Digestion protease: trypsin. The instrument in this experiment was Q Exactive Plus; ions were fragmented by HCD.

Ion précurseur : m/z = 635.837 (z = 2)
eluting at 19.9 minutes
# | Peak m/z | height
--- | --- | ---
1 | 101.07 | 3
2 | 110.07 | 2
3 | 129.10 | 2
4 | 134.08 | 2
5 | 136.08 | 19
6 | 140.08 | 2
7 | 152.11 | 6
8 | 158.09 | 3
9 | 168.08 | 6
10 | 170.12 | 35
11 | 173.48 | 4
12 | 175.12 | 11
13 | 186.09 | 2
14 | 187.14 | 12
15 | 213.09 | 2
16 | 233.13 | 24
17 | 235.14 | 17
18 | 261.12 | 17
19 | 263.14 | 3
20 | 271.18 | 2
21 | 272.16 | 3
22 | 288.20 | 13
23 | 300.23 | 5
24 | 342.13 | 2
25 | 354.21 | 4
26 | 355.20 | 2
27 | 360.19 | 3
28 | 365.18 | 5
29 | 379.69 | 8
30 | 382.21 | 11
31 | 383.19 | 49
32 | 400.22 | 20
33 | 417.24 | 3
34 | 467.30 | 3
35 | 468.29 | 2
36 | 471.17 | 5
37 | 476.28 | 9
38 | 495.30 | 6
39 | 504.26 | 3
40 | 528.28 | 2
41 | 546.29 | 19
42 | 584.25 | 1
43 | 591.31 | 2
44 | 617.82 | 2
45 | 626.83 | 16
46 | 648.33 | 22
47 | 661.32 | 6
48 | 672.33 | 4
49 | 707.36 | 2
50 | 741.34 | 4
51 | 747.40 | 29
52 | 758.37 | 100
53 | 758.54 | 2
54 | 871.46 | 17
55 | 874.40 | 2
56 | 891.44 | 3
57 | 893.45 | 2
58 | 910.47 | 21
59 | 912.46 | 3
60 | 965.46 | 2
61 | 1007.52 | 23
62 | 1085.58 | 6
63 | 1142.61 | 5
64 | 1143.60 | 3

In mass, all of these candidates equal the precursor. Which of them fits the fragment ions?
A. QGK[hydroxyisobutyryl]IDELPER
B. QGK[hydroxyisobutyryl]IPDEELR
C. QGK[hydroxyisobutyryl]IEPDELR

Option: B; peptide: QGK[hydroxyisobutyryl]IPDEELR. In terms of matched b and y ions, the counts are 8 for A, 12 for B and 10 for C.

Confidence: 90%
Ions assigned:
mz,ion
175.12,y(1)
288.20,y(2)
417.24,y(3)
546.29,y(4)
661.32,y(5)
758.37,y(6)
379.69,y(6)++
871.46,y(7)
1085.58,y(8)
1142.61,y(9)
186.09,b(2)
400.22,b(3)
271.18,y(2)-NH3
528.28,y(4)-H2O
741.34,y(6)-NH3
168.08,b(2)-H2O
382.21,b(3)-H2O
383.19,b(3)-NH3
495.30,b(4)-H2O
965.46,b(8)-H2O
101.07,a(1)
158.09,a(2)
626.83,precursor-H2O++
213.09,internal PD
272.16,internal GK[hydroxyisobutyryl]
342.13,internal PDE
471.17,internal PDEE